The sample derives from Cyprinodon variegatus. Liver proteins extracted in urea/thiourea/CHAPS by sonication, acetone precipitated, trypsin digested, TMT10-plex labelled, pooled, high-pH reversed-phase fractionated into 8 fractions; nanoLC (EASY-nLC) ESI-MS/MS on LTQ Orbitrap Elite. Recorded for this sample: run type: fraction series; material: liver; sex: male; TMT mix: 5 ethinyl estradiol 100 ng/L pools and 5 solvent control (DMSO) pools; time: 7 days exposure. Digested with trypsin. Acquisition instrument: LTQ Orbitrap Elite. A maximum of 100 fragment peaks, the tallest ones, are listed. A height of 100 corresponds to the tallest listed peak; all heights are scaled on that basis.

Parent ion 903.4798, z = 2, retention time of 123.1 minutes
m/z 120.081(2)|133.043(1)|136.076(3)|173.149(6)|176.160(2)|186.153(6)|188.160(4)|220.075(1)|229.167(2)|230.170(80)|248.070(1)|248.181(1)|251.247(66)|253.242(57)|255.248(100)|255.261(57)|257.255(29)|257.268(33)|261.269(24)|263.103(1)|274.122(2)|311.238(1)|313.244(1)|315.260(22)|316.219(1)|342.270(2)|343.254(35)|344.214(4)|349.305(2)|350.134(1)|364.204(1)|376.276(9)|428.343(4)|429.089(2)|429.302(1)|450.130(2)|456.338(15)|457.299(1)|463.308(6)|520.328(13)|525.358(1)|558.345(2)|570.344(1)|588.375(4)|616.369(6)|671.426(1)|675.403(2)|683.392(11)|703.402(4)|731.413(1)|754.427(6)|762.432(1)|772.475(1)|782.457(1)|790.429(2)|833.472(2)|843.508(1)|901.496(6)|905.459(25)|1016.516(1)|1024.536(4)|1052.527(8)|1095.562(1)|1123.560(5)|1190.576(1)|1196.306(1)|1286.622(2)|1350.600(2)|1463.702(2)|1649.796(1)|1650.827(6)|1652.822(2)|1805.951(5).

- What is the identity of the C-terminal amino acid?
  Lysine (K).

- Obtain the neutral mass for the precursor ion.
  With 1.00728 as the proton mass, (m/z − 1.00728) × 2 = 1804.945 Da.

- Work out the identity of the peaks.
  Imm-F = 120.081, Imm-C(cam) = 133.043, Imm-Y = 136.076, tag ion = 230.170, a1 = 315.260, b1 = 343.254, int SDF = 350.134, y1 = 376.276, a2 = 428.343, int C[Carbamidomethyl]SSD = 450.130, b2 = 456.338, y2 = 463.308, y3 = 520.328, a3 = 588.375, b3 = 616.369, a4 = 675.403, y4 = 683.392, b4 = 703.402, y5 = 754.427, a5 = 762.432, b5 = 790.429, y6 = 901.496, b6 = 905.459, y7 = 1016.516, a7 = 1024.536, b7 = 1052.527, a8 = 1095.562, b8 = 1123.560, y9 = 1190.576, b9 = 1286.622, y11 = 1463.702, precursor = 1805.951

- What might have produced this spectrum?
  1. [TMT6plex]-LIC[Carbamidomethyl]SSDFAYGSK[TMT6plex], very high

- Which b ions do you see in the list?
  b1, b2, b3, b4, b5, b6, b7, b8 and b9.

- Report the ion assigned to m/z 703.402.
  mz=703.402; ion=b4; description=the first 4 residues (LICS), charge 1+

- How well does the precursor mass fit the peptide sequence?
  Computed m/z 903.4790, giving +0.8 ppm error.